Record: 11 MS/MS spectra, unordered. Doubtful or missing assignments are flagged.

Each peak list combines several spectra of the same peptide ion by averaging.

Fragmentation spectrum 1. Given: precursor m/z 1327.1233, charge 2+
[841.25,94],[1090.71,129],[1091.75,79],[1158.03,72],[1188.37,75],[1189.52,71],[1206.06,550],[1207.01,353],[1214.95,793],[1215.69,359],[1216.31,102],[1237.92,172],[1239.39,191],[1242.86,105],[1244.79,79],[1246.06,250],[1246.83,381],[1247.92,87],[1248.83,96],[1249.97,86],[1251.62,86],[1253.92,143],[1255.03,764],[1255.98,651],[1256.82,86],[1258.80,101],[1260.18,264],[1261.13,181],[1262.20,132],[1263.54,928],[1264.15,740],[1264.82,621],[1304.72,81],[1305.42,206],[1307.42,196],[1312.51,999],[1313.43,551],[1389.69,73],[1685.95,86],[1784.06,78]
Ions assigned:
ion	m/z
y12	1389.69
Plausible peptides:
- (+28.03)-AGDST(+79.97)PEELANATQVQ(+0.98)GDYLPIVR (prob. 35%)
- (+28.03)-AGDST(+79.97)PEELANATQ(+0.98)VQGDYLPIVR (prob. 20%)
Localization is not certain.

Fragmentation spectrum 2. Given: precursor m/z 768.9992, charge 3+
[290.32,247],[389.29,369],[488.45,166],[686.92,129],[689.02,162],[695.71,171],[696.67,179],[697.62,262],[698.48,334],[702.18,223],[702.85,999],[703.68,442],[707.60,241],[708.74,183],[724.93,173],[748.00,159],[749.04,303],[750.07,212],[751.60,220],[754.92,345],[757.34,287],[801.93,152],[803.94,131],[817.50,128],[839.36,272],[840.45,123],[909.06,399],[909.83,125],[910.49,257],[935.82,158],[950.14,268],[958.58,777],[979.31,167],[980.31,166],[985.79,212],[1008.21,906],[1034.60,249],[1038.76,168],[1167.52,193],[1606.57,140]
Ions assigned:
ion	m/z
y2	290.32
y3	389.29
y4	488.45
y6	698.48
b7	702.18
b8	817.50
b16^2+	909.06
b17^2+	958.58
b18^2+	1008.21
b13-98^2+	697.62
b15-98	1606.57
b15-98^2+	803.94
b17-18^2+	950.14
Plausible peptides:
- (+28.03)-AVDAGM(+15.99)LDYDS(+79.97)DDN(+0.98)PIVVDK(+28.03) (prob. 90%)
Theoretical neutral mass: 2303.9756 Da

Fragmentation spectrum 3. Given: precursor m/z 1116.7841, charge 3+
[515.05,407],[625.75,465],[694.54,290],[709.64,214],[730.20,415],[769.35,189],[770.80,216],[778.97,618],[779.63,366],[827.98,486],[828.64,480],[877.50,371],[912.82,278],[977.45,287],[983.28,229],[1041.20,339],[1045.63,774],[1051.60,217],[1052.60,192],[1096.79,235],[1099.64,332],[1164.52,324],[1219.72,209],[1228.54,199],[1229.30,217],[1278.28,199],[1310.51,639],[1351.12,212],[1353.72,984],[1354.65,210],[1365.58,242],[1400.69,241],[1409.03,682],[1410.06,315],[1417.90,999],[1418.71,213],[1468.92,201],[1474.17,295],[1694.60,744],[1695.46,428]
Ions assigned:
ion	m/z
y6	769.35
y13^2+	827.98
y14^2+	877.50
y15^2+	912.82
y16^2+	977.45
y18^2+	1099.64
y20^2+	1228.54
y22^2+	1353.72
y23^2+	1417.90
y24^2+	1474.17
y24^3+	983.28
b4	515.05
b6	730.20
b14	1694.60
y13-98^2+	778.97
b17-18^2+	1041.20
y20-18^2+ or y20-17^2+	1219.72
b14 isotope	1695.46
Plausible peptides:
- (+42.01)-MDLIQSYEEEDEAVAS(+79.97)S(+79.97)PESS(+79.97)PPRMLK(+28.03) (prob. 50%)
- (+42.01)-MDLIQSYEEEDEAVASS(+79.97)PES(+79.97)S(+79.97)PPRMLK(+28.03) (prob. 15%)
- (+42.01)-MDLIQSYEEEDEAVAS(+79.97)S(+79.97)PES(+79.97)SPPRMLK(+28.03) (prob. 10%)
- (+42.01)-MDLIQSYEEEDEAVAS(+79.97)SPES(+79.97)S(+79.97)PPRMLK(+28.03) (prob. 5%)
Localization is not certain.

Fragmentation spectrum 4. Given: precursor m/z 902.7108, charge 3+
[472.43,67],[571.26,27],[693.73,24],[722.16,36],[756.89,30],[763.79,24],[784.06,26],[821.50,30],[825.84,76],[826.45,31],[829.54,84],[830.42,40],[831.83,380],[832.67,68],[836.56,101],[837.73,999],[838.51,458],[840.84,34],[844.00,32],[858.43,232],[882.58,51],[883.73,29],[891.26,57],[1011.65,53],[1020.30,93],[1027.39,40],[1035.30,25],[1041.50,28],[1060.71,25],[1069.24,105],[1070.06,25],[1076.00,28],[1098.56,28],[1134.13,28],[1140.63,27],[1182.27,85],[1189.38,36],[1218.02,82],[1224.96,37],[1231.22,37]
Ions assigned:
ion	m/z
y4	472.43
y15^2+	784.06
b8	1011.65
b9	1140.63
b13^2+	722.16
b15^2+	829.54
b22^2+	1231.22
b20-98^2+	1069.24
b22-98^2+	1182.27
Plausible peptides:
- (+42.01)-RSKPIEEEETGSGSQS(+79.97)GGES(+79.97)PEAK(+28.03) (prob. 35%)
- (+42.01)-RSKPIEEEETGSGS(+79.97)QSGGES(+79.97)PEAK(+28.03) (prob. 20%)
- (+42.01)-RSKPIEEEETGS(+79.97)GSQSGGES(+79.97)PEAK(+28.03) (prob. 10%)
- (+42.01)-RSKPIEEEET(+79.97)GSGSQSGGES(+79.97)PEAK(+28.03) (prob. 5%)
Localization is not certain.

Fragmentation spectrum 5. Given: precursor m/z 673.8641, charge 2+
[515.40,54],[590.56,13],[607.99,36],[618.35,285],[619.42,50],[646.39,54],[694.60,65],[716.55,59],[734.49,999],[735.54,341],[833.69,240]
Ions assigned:
ion	m/z
y7	734.49
y8	833.69
y6-17	618.35
b7-18	694.60
y6-17 isotope	619.42
y7 isotope	735.54
Plausible peptides:
- (+28.03)-QAAKSVVANGM(+15.99)AR (prob. 60%)

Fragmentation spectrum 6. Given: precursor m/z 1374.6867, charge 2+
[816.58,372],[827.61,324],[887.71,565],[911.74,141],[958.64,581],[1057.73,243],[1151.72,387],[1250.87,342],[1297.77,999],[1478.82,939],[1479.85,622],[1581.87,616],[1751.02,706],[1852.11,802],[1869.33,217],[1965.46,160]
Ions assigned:
ion	m/z
y12	1250.87
y15	1479.85
y18	1751.02
y19	1852.11
b19	1869.33
b11-17	1151.72
Plausible peptides:
- GVW(+15.99)PGDK(+28.03)LTGITGGDQ(+0.98)VAAAM(+15.99)GIYGPR (prob. 60%)

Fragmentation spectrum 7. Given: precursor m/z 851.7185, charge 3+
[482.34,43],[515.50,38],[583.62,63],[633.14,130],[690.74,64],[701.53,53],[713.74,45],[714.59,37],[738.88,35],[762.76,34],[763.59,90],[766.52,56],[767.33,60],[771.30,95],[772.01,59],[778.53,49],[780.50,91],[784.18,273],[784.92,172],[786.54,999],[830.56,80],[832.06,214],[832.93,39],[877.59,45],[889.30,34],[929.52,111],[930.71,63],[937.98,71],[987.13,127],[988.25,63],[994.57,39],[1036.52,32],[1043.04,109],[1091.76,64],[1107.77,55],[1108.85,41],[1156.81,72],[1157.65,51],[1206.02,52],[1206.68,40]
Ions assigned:
ion	m/z
y11^2+	633.14
y16^2+	987.13
y17^2+	1036.52
y20^2+	1206.02
b4	482.34
b12^2+	762.76
y16-98^2+	937.98
b12-98^2+	713.74
b13-98^2+	763.59
b15-98^2+	877.59
Plausible peptides:
- (+28.03)-NPIEVS(+79.97)S(+79.97)EEDVHVIDADN(+0.98)LIK(+28.03) (prob. 99%)
Theoretical neutral mass: 2552.1336 Da

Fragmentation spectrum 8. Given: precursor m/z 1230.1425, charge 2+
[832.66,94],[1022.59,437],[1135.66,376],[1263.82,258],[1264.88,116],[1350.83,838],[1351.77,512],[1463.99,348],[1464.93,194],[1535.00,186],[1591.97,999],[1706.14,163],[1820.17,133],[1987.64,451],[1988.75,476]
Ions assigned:
ion	m/z
y9	1022.59
y10	1135.66
y11	1263.82
y12	1350.83
y13	1463.99
y14	1535.00
y15	1591.97
y17	1820.17
y11 isotope	1264.88
y12 isotope	1351.77
y13 isotope	1464.93
Plausible peptides:
- LSGTLPAN(+0.98)IGALSQLEAFSLEGNR (prob. 85%)
Theoretical neutral mass: 2458.2704 Da

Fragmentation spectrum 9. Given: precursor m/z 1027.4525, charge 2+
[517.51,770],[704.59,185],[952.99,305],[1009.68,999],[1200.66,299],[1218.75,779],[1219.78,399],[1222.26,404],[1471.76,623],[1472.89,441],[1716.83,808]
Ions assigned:
ion	m/z
y5	517.51
y12	1218.75
b11	1222.26
y12-18	1200.66
y12 isotope	1219.78
Plausible peptides:
- (+28.03)-IS(+79.97)SAS(+79.97)SDGTEVESVGTAIK(+28.03) (prob. 10%)
- (+28.03)-IS(+79.97)S(+79.97)ASSDGTEVESVGTAIK(+28.03) (prob. 10%)
- (+28.03)-ISS(+79.97)AS(+79.97)SDGTEVESVGTAIK(+28.03) (prob. 10%)
- (+28.03)-IS(+79.97)SASS(+79.97)DGTEVESVGTAIK(+28.03) (prob. 5%)
Localization is not certain.

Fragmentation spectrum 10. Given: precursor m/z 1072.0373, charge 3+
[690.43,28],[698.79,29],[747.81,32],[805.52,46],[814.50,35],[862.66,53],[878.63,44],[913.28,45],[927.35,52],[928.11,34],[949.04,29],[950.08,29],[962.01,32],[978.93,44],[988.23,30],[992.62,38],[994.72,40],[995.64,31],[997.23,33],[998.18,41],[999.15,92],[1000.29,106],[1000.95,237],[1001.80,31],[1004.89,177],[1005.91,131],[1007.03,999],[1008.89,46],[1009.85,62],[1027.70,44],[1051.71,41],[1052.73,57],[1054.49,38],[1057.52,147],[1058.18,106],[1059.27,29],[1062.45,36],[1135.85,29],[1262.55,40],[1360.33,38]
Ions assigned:
ion	m/z
y6	690.43
y10	1062.45
y12-98	1262.55
b14-98^2+	814.50
Plausible peptides:
- (+28.03)-TQ(+0.98)TEEEAEHES(+79.97)DDDES(+79.97)MGGEEEEEAGK(+28.03) (prob. 35%)
- (+28.03)-TQ(+0.98)T(+79.97)EEEAEHESDDDES(+79.97)MGGEEEEEAGK(+28.03) (prob. 30%)
- (+28.03)-T(+79.97)Q(+0.98)TEEEAEHESDDDES(+79.97)MGGEEEEEAGK(+28.03) (prob. 25%)
Localization is not certain.

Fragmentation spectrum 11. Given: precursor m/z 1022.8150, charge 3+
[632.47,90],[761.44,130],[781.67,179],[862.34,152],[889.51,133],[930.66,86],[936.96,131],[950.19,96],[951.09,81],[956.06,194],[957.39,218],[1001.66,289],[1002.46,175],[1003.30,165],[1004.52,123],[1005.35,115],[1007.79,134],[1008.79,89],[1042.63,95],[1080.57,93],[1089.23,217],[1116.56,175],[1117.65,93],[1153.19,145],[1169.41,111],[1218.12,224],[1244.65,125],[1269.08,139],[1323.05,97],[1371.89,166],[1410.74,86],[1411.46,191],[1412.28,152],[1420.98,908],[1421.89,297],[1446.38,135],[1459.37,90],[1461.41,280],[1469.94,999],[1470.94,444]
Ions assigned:
ion	m/z
y6	632.47
y7	761.44
y8	889.51
y10	1116.56
y26^2+	1469.94
b21^2+	1218.12
b25^2+	1411.46
b19-18^2+	1080.57
b21-98^2+	1169.41
b23-98^2+	1269.08
b15^2+ or b16-98^2+	862.34
y10 isotope	1117.65
Plausible peptides:
- (+28.03)-VPVPPHLVDVS(+79.97)DDEDVQ(+0.98)NLQESLGEAR (prob. 45%)
- (+28.03)-VPVPPHLVDVS(+79.97)DDEDVQN(+0.98)LQESLGEAR (prob. 45%)
- (+28.03)-VPVPPHLVDVS(+79.97)DDEDVQNLQ(+0.98)ESLGEAR (prob. 5%)
Localization is not certain.

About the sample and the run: Biological source: Arabidopsis thaliana. Fragmentation was carried out by CID. Fragment m/z values are accurate only to about 0.5.